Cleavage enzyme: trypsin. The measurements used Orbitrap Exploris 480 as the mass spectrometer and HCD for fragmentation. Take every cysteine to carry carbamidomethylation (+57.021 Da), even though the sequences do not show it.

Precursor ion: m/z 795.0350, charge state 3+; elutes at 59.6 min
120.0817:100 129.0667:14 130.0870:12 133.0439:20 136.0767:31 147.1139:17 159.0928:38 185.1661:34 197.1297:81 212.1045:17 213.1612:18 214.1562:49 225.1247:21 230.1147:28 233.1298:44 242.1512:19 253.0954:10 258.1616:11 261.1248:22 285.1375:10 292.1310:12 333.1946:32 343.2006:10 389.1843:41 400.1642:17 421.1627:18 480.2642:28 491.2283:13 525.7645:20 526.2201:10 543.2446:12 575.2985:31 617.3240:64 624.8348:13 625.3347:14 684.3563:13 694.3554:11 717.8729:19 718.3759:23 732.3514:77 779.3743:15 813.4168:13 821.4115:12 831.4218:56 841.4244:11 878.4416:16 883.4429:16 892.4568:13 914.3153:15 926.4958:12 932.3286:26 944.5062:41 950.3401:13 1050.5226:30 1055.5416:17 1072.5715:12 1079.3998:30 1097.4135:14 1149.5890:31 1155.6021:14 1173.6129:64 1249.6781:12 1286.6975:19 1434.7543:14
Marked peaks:
mz,ion
147.1139,y1
333.1946,y2
480.2642,y3
617.3240,y4
732.3514,y5
831.4218,y6
944.5062,y7
1072.5715,y8
1173.6129,y9
1286.6975,y10
242.1512,b2
543.2446,b5
950.3401,b8
1097.4135,b9
130.0870,y1-NH3
1055.5416,y8-NH3
1155.6021,y9-H2O
225.1247,b2-NH3
526.2201,b5-NH3
932.3286,b8-H2O
1079.3998,b9-H2O
214.1562,a2
343.2006,a3
185.1661,internal LV-CO
212.1045,internal TQ-H2O
213.1612,internal LV
230.1147,internal TQ
253.0954,internal N[Deamidated]H
285.1375,internal HF
400.1642,internal N[Deamidated]HF
120.0817,immonium F
133.0439,immonium C(cam)
159.0928,immonium W
Best hit: QLEGDCCSFITQLVN[Deamidated]HFWK
Conf.: near certain
Lower-ranked matches: none in contention
Modifications: deamidation on N15
Chemical formula: C106H155N27O32S2
Calculated mass: 2382.0773 Da
Matched intensity: 60%
Bonds covered: 13 of 18